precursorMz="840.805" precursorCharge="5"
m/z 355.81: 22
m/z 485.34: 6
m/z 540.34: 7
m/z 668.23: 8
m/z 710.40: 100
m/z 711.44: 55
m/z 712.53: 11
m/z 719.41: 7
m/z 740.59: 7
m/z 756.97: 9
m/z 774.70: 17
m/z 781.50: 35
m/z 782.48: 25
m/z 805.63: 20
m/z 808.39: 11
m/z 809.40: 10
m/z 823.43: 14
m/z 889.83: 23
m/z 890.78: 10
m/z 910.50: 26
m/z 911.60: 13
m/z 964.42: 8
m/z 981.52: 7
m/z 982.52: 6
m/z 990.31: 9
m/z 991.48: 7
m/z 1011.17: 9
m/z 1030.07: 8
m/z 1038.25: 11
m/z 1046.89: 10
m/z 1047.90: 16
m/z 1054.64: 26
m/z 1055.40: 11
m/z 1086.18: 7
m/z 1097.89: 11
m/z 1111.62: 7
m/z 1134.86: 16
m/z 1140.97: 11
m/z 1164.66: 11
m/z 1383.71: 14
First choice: N[+0.9840]PFNKPNIETGENHNGQSISNENDVKPISIEAPQ[+0.9840]FYR (prob. 10%); else N[+0.9840]PFNKPNIETGENHNGQSISNEN[+0.9840]DVKPISIEAPQFYR (prob. 10%); else NPFNKPNIETGENHN[+0.9840]GQSISNENDVKPISIEAPQ[+0.9840]FYR (prob. 10%); else NPFNKPNIETGENHN[+0.9840]GQSISNEN[+0.9840]DVKPISIEAPQFYR (prob. 5%)
Marked peaks (first sequence): 1054.64 y18++, 889.83 y15++, 1038.25 b19-H2O++, 1046.89 b19++, 1011.17 y17++, 1111.62 y9, 981.52 b18-H2O++, 485.34 y3

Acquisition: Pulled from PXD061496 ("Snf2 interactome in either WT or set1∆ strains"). Origin (species): Saccharomyces cerevisiae. Sample conditions: material: Snf2-GFP affinity purification; extract: GFP nanobody pull-down, in-gel trypsin digest. The peptides come from proteins digested with trypsin. Acquired on Orbitrap Fusion. Fragment m/z values are accurate only to about 0.5.